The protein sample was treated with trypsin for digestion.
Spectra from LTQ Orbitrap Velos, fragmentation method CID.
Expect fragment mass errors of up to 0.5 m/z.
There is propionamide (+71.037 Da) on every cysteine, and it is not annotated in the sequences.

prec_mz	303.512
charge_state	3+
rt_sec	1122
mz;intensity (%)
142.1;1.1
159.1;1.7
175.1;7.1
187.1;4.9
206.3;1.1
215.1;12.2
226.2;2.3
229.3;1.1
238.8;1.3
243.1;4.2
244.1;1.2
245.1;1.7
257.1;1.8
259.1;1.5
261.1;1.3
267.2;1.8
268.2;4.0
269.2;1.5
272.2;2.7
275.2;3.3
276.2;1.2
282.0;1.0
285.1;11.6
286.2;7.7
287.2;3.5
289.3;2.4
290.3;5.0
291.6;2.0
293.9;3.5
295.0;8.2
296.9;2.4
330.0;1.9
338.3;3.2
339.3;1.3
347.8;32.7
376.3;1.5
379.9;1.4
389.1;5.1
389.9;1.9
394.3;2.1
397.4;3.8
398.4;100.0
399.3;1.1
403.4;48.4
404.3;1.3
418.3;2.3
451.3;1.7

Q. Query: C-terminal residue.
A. Arginine, i.e. R.

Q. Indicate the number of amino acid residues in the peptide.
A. 7 amino acid residues.

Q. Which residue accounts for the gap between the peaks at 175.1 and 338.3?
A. Spacing 163.2 -> tyrosine (Y), residue mass 163.1.

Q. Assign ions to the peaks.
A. y1 = 175.1; y2 = 338.3; y4++ = 290.3; y5++ = 347.8; y6++ = 398.4; b2 = 215.1; a2 = 187.1

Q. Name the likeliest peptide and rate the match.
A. LTDKLYR (99%)

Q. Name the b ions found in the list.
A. b2.